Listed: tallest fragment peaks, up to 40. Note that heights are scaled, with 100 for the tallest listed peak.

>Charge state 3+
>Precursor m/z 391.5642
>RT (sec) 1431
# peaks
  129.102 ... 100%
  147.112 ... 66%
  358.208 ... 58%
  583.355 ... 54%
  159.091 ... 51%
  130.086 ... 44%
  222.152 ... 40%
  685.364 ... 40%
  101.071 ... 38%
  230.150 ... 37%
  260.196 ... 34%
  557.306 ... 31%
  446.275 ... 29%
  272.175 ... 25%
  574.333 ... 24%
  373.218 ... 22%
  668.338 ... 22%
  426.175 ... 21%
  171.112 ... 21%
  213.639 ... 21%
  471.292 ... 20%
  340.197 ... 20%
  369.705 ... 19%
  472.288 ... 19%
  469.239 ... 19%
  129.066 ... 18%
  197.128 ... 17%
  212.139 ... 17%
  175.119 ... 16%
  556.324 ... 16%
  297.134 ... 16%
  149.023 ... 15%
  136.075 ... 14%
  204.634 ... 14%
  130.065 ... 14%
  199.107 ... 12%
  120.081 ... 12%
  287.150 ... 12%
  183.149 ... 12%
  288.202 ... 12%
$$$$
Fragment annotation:
mz,ion
147.11,y1+
260.20,y2+
446.28,y3+
574.33,y4+
230.15,b2+
358.21,b3+
471.29,b4+
129.10,y1-H2O+
130.09,y1-NH3+
556.32,y4-H2O+
557.31,y4-NH3+
685.36,y5-NH3+
212.14,b2-H2O+
340.20,b3-H2O+
101.07,Imm-Q
159.09,Imm-W
Peptide: TKQIQQWIK
Certainty: 99%
Monoisotopic mass: 1171.6713 Da
Error: -0.5 ppm
Share of listed intensity explained: 57%
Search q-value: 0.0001
Protein match: Translation initiation factor IF-3, mitochondrial (MTIF3, Q9H2K0)

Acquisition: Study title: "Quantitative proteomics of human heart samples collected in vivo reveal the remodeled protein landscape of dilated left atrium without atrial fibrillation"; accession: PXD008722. The origin of the sample is Homo sapiens. Protease used: trypsin. How were the spectra acquired? On Q Exactive, using HCD.